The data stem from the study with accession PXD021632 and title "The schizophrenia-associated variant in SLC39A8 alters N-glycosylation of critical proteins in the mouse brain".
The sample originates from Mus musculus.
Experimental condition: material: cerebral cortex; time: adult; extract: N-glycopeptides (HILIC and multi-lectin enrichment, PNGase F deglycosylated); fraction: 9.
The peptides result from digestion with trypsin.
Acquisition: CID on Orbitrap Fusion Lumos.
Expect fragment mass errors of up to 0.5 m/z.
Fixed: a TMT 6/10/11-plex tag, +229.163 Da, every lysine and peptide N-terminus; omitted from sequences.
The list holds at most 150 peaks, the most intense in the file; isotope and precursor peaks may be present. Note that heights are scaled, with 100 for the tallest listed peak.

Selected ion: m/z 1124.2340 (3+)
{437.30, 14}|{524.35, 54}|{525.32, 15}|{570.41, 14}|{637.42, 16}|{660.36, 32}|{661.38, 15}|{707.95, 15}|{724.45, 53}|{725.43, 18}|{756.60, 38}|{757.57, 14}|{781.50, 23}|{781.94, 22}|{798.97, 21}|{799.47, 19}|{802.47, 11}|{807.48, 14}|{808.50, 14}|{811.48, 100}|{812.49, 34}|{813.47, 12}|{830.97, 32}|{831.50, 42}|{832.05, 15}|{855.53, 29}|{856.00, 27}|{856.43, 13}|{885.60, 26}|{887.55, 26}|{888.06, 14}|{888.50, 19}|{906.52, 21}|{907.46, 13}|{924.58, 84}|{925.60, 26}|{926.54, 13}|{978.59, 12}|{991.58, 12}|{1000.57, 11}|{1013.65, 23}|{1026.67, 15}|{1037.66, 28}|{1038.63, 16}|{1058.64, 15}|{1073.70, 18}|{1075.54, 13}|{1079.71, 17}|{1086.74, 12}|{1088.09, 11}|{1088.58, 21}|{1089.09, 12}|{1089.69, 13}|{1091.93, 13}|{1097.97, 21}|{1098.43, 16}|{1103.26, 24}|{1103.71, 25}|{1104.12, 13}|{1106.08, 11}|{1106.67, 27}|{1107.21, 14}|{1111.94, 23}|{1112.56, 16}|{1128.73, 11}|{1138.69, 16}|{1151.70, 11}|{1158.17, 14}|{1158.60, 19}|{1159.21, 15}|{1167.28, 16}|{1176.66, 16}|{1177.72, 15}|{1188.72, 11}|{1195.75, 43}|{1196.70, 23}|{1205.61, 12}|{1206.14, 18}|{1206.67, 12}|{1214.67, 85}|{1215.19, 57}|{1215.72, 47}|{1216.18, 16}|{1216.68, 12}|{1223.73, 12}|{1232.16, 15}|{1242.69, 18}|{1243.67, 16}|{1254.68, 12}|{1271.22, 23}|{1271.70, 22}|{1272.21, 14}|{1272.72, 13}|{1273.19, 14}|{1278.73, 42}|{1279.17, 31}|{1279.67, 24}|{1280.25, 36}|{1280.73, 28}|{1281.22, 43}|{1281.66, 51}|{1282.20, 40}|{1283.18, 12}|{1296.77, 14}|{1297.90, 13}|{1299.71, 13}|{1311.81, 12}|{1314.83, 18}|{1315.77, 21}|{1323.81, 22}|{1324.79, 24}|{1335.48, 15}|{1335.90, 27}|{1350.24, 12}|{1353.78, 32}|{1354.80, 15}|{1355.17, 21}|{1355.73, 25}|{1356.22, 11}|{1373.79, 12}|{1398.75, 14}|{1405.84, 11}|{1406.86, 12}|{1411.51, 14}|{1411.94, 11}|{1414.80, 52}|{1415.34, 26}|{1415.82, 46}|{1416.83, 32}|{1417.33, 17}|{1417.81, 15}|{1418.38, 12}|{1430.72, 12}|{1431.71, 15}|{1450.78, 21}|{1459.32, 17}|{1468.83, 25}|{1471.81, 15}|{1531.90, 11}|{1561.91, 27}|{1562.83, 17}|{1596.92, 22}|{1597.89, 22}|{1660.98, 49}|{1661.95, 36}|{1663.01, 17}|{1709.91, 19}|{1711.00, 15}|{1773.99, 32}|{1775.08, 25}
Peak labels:
y3 437.30
y4 524.35
y4+i 525.32
y5 637.42
y6 724.45
y6+i 725.43
b5 756.60
b5+i 757.57
y15²⁺ 798.97
y7 811.48
y7+i 812.49
y16²⁺ 855.53
b6 885.60
b14²⁺ 887.55
y8-H2O 906.52
y8-H2O+i 907.46
y8 924.58
y8+i 925.60
y18²⁺ 978.59
b7 1013.65
y9 1037.66
y9+i 1038.63
b8 1128.73
y10 1138.69
b20²⁺ 1167.28
y11 1195.75
y11+i 1196.70
b21-H2O²⁺ 1214.67
b21²⁺ 1223.73
b9 1242.69
b9+i 1243.67
b22²⁺ 1280.25
y12 1296.77
y12+i 1297.90
b10 1299.71
b23²⁺ 1323.81
y13 1353.78
y13+i 1354.80
b11 1414.80
y14 1468.83
b12 1561.91
b12+i 1562.83
y15 1596.92
y15+i 1597.89
b13 1660.98
b13+i 1661.95
y16 1709.91
y16+i 1711.00
b14 1773.99
b14+i 1775.08
Sequence: VQLSVEQDNGDFVIQN[+0.9840]GTGTILSSLSFDR with an M+1 precursor
Match probability: 0.70
Close rivals: VQLSVEQDN[+0.9840]GDFVIQN[+0.9840]GTGTILSSLSFDR (prob. 0.15)
Protein: Protocadherin 1 (Pcdh1, F7BJK1)
Protein positions: 486-514